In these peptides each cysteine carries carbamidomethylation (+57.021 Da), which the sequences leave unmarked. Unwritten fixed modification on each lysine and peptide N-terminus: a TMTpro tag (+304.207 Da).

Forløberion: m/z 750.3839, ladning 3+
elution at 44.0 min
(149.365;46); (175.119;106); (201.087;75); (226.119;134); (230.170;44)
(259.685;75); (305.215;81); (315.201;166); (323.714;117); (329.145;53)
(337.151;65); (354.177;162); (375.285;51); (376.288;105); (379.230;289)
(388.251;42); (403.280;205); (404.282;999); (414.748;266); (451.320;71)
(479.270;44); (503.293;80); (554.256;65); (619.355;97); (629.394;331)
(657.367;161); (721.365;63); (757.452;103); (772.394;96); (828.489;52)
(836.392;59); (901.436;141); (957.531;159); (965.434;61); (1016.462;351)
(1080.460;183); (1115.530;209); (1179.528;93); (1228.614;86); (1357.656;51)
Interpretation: VPQQAELVDEDAM[Oxidation]SQIR - 99%
Mods: oxidation on M13
Chemical formula: C88[13C]7H158N24[15N]2O34S
Precursor mass error: -1.4 ppm
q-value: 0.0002
Source protein: Katanin p80 WD40 repeat-containing subunit B1 (Katnb1, Q8BG40)
Ions assigned: y1 at 175.119, internal-AE at 201.087, internal-PQ at 226.119, cleaved tag at 305.215, internal-QAE at 329.145, internal-PQQ at 354.177, a1 at 376.288, b1 at 404.282, y4 at 503.293, internal-PQQAE at 554.256, b3 at 629.394, y6-64 at 657.367, y6 at 721.365, b4 at 757.452, y7-64 at 772.394, b5 at 828.489, y7 at 836.392, y8-64 at 901.436, b6 at 957.531, y8 at 965.434, y9-64 at 1016.462, y9 at 1080.460, y10-64 at 1115.530, y10 at 1179.528, y11-64 at 1228.614, y12-64 at 1357.656

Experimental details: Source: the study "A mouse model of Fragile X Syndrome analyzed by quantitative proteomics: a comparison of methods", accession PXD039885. Organism: Mus musculus. Sample details: material: cerebellum; tmt mix: wild type and Fmr1 knockout. Proteolysis: trypsin. These are HCD spectra acquired on Orbitrap Eclipse.